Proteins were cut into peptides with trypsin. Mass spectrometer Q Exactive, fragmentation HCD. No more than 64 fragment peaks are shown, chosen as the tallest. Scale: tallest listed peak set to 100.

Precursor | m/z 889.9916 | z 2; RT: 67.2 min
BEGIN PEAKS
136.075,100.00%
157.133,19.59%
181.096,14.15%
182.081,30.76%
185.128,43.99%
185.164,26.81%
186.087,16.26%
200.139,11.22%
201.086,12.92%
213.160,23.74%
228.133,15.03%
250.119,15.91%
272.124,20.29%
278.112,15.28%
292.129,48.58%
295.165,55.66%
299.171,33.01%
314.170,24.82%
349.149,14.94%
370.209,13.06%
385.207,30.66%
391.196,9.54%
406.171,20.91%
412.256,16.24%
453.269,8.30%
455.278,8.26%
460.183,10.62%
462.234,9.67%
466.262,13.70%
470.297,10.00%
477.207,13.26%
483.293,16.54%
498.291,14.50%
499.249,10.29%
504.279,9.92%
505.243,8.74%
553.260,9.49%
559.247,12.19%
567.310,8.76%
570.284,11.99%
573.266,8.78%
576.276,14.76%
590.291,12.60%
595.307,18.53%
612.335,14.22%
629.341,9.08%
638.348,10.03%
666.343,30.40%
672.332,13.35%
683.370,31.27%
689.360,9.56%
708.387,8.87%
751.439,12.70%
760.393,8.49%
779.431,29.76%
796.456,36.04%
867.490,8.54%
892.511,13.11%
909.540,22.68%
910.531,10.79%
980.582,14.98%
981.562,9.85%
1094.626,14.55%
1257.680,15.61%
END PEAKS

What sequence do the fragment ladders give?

Taking the precursor at m/z 889.9916 with its charge of 2+, we get a neutral mass of 1777.969 Da.

b series | from N-terminus | start H+ (1.007):
b2 185.128: +184.121 = a gap that could be A + L/I
b3 314.170: +129.042 = E
b4 385.207: +71.037 = A
b5 498.291: +113.084 = L/I
b6 612.335: +114.044 = N
b7 683.370: +71.035 = A
b8 796.456: +113.086 = L/I
b9 909.540: +113.084 = L/I
b10 980.582: +71.042 = A
b11 1094.626: +114.044 = N
b12 1257.680: +163.054 = Y
(MH+ - H2O) less the final b ion: 503.29 = unidentified residues

These steps get as far as [gap 184.121]EALNALLANY[gap 503.29], leaving the gaps open. Read L as L or I.

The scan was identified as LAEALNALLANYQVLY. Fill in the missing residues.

The gap of 184.121 is LA, calculated 184.121.
The gap of 503.29 is QVLY, calculated 503.274.
Its calculated mass is 1777.961 Da, and the precursor gives 1777.969.

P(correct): 0.99
Annotated peaks: 136.075 = imm Y | 157.133 = a2 | 182.081 = y1 | 185.128 = b2 | 185.164 = int(VL-28) | 186.087 = int(NA) | 200.139 = int(LN-28) | 201.086 = int(AE) | 213.160 = int(VL) | 228.133 = int(LN) | 250.119 = int(NY-28) | 272.124 = int(AEA) | 278.112 = int(NY) | 292.129 = int(YQ) | 295.165 = y2 | 299.171 = int(ALN) | 314.170 = b3 | 349.149 = int(ANY) | 370.209 = int(ALNA) | 385.207 = b4 | 391.196 = int(YQV) | 406.171 = int(NYQ) | 412.256 = int(LNAL) | 462.234 = int(LANY) | 470.297 = a5 | 477.207 = int(ANYQ) | 498.291 = b5 | 504.279 = y4-18 | 505.243 = int(NYQV) | 595.307 = b6-17 | 612.335 = b6 | 666.343 = b7-17 | 683.370 = b7 | 779.431 = b8-17 | 796.456 = b8 | 892.511 = b9-17 | 909.540 = b9 | 980.582 = b10 | 1094.626 = b11 | 1257.680 = b12